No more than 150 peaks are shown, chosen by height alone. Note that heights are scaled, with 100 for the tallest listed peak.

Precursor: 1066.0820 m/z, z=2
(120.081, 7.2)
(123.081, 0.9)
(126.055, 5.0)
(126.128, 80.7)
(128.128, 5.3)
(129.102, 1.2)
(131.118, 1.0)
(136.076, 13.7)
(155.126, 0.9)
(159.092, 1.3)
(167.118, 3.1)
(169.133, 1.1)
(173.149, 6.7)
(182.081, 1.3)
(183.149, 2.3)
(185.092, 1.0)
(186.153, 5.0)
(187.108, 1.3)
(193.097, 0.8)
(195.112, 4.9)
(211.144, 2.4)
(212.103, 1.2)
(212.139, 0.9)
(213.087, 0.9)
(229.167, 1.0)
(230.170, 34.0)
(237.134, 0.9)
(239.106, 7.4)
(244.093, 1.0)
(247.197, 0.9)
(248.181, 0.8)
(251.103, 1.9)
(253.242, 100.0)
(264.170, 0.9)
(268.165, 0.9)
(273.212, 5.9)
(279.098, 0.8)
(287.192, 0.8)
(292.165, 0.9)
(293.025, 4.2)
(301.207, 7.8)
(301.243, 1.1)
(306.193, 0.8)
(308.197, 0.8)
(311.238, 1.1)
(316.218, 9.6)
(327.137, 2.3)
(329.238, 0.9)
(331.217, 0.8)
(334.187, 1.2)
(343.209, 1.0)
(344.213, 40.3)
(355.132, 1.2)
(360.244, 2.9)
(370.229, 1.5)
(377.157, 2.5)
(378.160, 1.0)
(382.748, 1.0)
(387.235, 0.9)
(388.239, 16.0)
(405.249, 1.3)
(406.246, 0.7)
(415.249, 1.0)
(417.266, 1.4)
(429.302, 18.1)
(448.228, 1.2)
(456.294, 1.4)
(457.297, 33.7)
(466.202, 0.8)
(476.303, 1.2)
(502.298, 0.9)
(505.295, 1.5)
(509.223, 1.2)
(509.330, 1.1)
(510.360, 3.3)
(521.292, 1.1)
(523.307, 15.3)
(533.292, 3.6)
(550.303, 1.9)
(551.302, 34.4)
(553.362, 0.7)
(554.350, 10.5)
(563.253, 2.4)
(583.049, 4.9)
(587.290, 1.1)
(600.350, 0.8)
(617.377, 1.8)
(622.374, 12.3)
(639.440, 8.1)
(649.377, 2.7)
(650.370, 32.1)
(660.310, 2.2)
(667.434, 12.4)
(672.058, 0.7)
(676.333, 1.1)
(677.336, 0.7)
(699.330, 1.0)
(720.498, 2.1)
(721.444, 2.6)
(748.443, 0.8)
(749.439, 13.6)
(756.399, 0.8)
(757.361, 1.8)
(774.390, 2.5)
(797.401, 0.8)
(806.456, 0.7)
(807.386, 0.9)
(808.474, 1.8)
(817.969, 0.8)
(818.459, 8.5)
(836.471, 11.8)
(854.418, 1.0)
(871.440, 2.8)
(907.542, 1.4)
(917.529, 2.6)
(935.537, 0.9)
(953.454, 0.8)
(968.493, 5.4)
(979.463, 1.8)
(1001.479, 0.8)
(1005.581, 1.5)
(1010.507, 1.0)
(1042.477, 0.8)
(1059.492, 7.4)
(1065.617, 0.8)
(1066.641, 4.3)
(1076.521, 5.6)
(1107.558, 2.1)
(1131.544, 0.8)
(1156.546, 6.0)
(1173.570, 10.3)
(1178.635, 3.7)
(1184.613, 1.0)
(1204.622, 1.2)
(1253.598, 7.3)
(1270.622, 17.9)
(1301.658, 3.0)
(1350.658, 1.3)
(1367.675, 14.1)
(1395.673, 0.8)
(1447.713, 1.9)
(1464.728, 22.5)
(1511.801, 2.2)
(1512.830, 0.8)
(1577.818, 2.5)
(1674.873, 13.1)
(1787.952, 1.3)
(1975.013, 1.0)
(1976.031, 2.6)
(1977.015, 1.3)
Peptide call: [TMT6plex]-NLPLPPPPPPRGGDLMAY (firm)
Intensity explained: 46%
Bond coverage: 11 of 17
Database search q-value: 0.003
Protein: Heterogeneous nuclear ribonucleoprotein K (HNRNPK, P61978)
Protein positions: 306-323
Precursor neutral mass: 2130.149 Da
Stretches of unproven order: P10-D14, L15-A17
Matched peaks: {"182.08": "y1", "979.46": "y9", "1076.52": "y10", "1173.57": "y11", "587.29": "y11^2", "1270.62": "y12", "1367.68": "y13", "1464.73": "y14", "1577.82": "y15", "1674.87": "y16", "1787.95": "y17", "344.21": "b1", "457.30": "b2", "554.35": "b3", "667.43": "b4", "817.97": "b14^2", "1059.49": "y10-NH3", "1156.55": "y11-NH3", "1253.60": "y12-NH3", "1350.66": "y13-NH3", "1447.71": "y14-NH3", "316.22": "a1", "429.30": "a2", "639.44": "a4", "292.17": "internal-PPP", "308.20": "internal-PLP", "405.25": "internal-PLPP", "136.08": "immonium Y", "230.17": "intact tag", "126.13": "tag reporter", "128.13": "tag reporter"}

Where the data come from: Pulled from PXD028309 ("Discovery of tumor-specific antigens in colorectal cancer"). The sample under study is from Homo sapiens. Conditions of this sample: material: colon tissue (tumor and matched normal adjacent tissue); clinical group: colorectal cancer patient; extract: MHC class I immunoprecipitation (W6/32); tmt channels: normal adjacent tissue (126) and tumor (127N). The proteins were cleaved with trypsin. Spectra from Orbitrap Exploris 480.